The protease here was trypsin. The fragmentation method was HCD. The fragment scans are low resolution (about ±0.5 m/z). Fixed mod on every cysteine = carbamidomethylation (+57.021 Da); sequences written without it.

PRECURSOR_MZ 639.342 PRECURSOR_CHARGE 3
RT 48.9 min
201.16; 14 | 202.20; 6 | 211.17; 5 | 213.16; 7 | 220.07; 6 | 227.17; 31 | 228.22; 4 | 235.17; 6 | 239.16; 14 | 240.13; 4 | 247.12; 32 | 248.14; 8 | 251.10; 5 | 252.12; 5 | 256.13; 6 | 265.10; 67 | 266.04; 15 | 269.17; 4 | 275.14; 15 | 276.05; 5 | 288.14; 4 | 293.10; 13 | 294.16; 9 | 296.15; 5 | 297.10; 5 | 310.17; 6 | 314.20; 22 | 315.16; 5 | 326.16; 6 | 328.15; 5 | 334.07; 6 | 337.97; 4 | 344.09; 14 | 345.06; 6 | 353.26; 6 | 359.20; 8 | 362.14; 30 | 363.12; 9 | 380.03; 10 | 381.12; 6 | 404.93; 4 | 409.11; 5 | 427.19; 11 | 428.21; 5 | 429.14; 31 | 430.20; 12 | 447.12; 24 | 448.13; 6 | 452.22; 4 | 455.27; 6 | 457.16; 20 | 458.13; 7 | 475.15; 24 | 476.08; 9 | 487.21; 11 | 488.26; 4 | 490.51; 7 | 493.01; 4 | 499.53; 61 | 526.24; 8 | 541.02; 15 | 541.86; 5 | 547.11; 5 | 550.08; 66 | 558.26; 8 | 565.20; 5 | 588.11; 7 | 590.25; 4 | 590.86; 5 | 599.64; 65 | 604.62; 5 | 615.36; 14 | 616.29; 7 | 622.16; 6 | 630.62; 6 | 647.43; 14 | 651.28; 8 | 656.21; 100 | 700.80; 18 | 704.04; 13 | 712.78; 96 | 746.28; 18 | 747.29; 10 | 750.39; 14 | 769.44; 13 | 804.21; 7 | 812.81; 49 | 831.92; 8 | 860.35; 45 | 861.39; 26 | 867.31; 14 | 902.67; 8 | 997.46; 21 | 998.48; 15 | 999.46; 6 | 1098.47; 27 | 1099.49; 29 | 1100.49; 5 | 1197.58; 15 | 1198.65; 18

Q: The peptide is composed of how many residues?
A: 16 residues.

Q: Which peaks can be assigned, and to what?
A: 288.14 [y2], 359.20 [y3], 487.21 [y4], 615.36 [y5], 746.28 [y6], 860.35 [y7], 997.46 [y8], 499.53 [y8++], 1098.47 [y9], 550.08 [y9++], 1197.58 [y10], 599.64 [y10++], 656.21 [y11++], 712.78 [y12++], 769.44 [y13++], 812.81 [y14++], 293.10 [b2], 380.03 [b3], 247.12 [b4++], 651.28 [b11++], 362.14 [b3-H2O], 475.15 [b4-H2O], 265.10 [a2], 363.12 [b3-H2O iso1], 476.08 [b4-H2O iso1], 488.26 [y4 iso1], 616.29 [y5 iso1], 747.29 [y6 iso1], 861.39 [y7 iso1], 998.48 [y8 iso1]

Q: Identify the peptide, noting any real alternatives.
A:
#1 EYSIIIVTHNMQQALR (confidence 0.99)

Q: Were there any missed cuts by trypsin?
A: None present.